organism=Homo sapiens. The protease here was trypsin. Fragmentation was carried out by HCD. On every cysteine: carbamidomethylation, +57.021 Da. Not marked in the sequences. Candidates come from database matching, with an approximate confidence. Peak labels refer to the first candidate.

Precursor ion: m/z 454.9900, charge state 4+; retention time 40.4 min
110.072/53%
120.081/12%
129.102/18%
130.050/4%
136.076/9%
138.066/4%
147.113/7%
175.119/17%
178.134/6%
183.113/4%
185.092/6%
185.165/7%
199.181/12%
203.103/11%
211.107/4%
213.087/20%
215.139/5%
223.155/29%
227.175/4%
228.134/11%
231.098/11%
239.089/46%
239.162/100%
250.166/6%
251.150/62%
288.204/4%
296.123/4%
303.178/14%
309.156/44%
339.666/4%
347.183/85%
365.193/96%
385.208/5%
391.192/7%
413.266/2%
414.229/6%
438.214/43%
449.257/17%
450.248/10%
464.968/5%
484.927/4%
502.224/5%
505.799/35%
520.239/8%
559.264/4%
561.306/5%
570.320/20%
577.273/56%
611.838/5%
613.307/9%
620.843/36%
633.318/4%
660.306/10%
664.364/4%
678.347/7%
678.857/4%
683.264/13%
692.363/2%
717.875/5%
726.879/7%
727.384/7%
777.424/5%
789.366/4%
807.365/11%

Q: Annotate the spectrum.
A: y1 175.119, y3 303.178, y4 450.248, y5 613.307, y6++ 385.208, y7++ 449.257, y8++ 505.799, y9++ 570.320, y10++ 620.843, y10+++ 414.229, y12++ 726.879, y12+++ 484.927, b2 251.150, b3 365.193, b5 577.273, b6++ 339.666, b7 807.365, y10-H2O++ 611.838, y12-H2O++ 717.875, b3-H2O 347.183, b5-H2O 559.264, b6-H2O 660.306, a2 223.155, int PD-CO 185.092, int TE-CO 203.103, int PD 213.087, int LN 228.134, int TE 231.098, Imm-H 110.072, Imm-F 120.081, Imm-Y 136.076, y12++ iso1 727.384

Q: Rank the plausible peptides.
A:
1) HLNPDTELKRYFGAR (prob. 99%)

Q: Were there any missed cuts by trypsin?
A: The peptide has 2, after K9 and R10.

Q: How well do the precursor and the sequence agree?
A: Using the theoretical m/z of 454.9918, one obtains an error of -3.9 ppm.

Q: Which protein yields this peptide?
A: Ribosome quality control complex subunit TCF25 (TCF25, Q9BQ70), residues 184 to 198.

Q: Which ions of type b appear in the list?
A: b2, b3, b5, b6 and b7.